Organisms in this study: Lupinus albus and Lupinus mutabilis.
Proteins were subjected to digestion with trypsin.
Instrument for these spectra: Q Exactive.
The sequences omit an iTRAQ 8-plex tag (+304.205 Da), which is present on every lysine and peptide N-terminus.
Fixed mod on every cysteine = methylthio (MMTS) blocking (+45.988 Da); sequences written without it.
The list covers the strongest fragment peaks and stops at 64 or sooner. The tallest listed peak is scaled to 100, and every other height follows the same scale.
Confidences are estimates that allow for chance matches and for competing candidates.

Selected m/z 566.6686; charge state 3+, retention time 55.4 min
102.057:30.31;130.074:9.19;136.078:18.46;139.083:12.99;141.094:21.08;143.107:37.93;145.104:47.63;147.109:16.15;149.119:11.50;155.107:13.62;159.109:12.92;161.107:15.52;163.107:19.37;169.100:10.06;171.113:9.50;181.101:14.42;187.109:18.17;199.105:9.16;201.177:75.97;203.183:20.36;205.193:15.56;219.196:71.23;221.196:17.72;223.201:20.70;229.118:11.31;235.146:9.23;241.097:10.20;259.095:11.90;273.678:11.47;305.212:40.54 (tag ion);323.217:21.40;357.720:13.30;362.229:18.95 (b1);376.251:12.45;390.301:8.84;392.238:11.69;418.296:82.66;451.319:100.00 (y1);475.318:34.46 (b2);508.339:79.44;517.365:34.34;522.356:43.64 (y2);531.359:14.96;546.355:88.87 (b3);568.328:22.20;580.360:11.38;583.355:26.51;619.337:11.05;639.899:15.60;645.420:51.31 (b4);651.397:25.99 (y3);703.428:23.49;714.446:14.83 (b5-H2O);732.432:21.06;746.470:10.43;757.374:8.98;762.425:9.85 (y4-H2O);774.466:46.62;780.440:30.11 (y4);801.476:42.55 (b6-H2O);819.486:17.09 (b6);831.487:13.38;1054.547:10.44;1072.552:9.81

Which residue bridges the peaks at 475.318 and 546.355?
The spacing comes out at 71.037. That corresponds to alanine (A), residue mass 71.037.

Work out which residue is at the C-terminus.
The residue is lysine (K).

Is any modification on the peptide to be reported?
No, none to report.

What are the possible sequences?
GIAVSSVEEAK (0.99)

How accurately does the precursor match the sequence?
The theoretical m/z is 566.6680, which gives an error of +1.1 ppm.